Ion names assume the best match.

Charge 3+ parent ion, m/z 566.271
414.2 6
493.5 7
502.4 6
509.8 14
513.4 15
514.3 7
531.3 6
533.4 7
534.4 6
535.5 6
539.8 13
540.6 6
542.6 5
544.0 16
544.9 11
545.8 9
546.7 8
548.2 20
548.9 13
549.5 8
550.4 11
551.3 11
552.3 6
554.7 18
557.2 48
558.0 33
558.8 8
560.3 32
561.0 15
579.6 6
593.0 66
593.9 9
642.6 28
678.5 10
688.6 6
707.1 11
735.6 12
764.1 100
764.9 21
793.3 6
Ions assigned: 414.2 b(5) | 513.4 b(6) | 514.3 b(6) iso1 | 533.4 y(4)-17 | 550.4 y(4) | 560.3 prec-18(3+) | 593.0 y(11)(2+) | 642.6 y(12)(2+) | 678.5 y(6) | 707.1 y(13)(2+) | 735.6 y(14)(2+) | 764.1 y(15)(2+)
Top hit: GLGGEVPGSHQGADPYR (99%)
Modified residues: none
Molecular formula: C72H109N23O25
Theoretical neutral mass: 1695.7965 Da
Share of listed intensity explained: 47%
Bond coverage: 7 of 16
Neutral mass: 1695.791 Da
Residues whose order the peaks leave open: G1-L2, P7-Q11, G12-A13, D14-R17

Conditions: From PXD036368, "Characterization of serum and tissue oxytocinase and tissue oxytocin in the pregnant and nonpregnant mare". The sample is from Equus caballus. The digest was prepared with trypsin. The mass spectrometer was Orbitrap Fusion. Expect fragment mass errors of up to 0.5 m/z.